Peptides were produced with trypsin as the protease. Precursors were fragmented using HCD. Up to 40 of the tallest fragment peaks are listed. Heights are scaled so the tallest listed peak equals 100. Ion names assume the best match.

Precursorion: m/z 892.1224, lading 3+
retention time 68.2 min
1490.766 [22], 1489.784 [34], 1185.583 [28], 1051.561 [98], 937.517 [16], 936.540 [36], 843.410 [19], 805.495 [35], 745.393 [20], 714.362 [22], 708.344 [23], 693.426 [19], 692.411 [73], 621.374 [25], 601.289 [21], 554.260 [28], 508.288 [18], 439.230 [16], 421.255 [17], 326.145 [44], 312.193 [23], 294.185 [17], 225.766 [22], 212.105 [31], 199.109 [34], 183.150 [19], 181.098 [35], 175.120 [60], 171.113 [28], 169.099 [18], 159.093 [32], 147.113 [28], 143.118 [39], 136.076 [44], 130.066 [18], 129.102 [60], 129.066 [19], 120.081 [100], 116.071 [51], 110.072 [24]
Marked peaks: 175.12: y(1) +R; 421.26: y(3) +FV; 508.29: y(4) +S; 621.37: y(5) +L; 692.41: y(6) +A; 805.50: y(7) +I; 936.54: y(8) +M; 1051.56: y(9) +D; 1489.78: y(13); 745.39: y(13)++; 601.29: b(5); 714.36: b(6) +L; 843.41: b(7) +E; 1185.58: b(10) +WGV; 212.11: internal PN; 326.15: internal PNN; 439.23: internal PNNI; 554.26: internal PNNID; 120.08: imm F; 159.09: imm W
Candidate: DKEDILEWGVPNNIDMIALSFVR (secure)
PTMs: none; Precursor error: -0.7 ppm; Explained intensity: 58%; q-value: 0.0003; Residues whose order the peaks leave open: D1-I5, W8-V10, P11-I14, F21-V22